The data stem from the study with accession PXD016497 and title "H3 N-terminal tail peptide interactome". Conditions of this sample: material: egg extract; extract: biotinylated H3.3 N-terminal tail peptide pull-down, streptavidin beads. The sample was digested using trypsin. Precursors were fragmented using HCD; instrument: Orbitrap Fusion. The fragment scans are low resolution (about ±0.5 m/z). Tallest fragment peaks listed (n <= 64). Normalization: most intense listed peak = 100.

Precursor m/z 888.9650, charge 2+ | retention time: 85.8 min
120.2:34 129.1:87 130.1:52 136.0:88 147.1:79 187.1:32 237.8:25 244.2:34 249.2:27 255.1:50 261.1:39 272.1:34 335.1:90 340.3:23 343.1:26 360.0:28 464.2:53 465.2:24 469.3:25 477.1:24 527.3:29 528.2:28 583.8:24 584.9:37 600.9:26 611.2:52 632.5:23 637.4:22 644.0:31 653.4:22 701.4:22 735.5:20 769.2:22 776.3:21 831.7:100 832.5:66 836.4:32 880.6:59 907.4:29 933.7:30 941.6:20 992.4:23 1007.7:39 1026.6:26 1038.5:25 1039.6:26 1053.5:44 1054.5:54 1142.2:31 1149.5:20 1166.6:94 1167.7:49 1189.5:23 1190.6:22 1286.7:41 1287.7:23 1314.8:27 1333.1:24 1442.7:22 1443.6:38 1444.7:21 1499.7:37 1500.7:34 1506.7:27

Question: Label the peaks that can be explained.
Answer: 147.1 y1 +K, 335.1 y3 +GM, 464.2 y4 +E, 831.7 y14^2, 272.1 b2 +DR, 1053.5 b9, 527.3 b9^2, 1442.7 b12 +LFE, 1499.7 b13 +G, 129.1 y1-18, 261.1 y2-17, 255.1 b2-17, 244.2 a2, 583.8 y10^2 or b10^2, 611.2 y5 or b5, 1149.5 y10-17 or b10-17, 1166.6 y10 or b10, 120.2 imm. F, 1500.7 b13 isotope

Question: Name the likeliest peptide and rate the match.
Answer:
#1 DRPIEESLLLFEGMK: 99%

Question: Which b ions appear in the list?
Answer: b2, b9, b12 and b13.